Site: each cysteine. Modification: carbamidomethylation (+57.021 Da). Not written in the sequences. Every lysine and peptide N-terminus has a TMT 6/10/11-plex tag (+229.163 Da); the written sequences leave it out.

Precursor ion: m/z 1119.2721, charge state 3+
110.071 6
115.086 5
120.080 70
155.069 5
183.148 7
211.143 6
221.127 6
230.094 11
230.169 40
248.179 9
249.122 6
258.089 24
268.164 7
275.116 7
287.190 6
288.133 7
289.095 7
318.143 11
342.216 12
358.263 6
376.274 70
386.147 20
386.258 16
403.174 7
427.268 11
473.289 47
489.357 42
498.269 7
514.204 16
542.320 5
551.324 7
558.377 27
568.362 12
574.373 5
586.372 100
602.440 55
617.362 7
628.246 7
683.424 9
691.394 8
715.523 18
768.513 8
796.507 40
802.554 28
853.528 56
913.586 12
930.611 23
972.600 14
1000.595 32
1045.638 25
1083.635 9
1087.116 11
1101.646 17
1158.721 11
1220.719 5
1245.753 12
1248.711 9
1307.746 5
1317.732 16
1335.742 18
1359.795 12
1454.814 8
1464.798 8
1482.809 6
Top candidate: GVSLPLGFTFSFPCQQNSLDQSILLK as its M+1 isotope - good
PTMs: only the fixed ones
Elemental formula: C148[13C]8H246N34[15N]2O43S
Observed mass: 3354.794 Da (M+1 peak)
Order taken from the database: P13-Q16
What each peak is:
ion	m/z
imm(F)	120.08
int(LP-28)	183.15
int(LP)	211.14
int(FT-28)	221.13
int(PC-28)	230.09
whole tag	230.17
int(FT)	249.12
int(PC)	258.09
int(PLG)	268.16
b1	287.19
int(CQ)	289.10
y4^2	358.26
y1	376.27
int(PCQ)	386.15
b2	386.26
b3	473.29
y2	489.36
int(PCQQ)	514.20
a4	558.38
b4-18	568.36
b4	586.37
y3	602.44
int(PCQQN)	628.25
b5	683.42
y4	715.52
a6	768.51
b6	796.51
y5	802.55
b7	853.53
y6-17	913.59
y6	930.61
a8	972.60
b8	1000.60
y7	1045.64
b9-18	1083.64
b9	1101.65
y8	1158.72
a10	1220.72
y9	1245.75
b10	1248.71
a11	1307.75
b11-18	1317.73
b11	1335.74
y10	1359.80
a12	1454.81
b12-18	1464.80
b12	1482.81

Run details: Enzyme: trypsin. Fragmentation by HCD.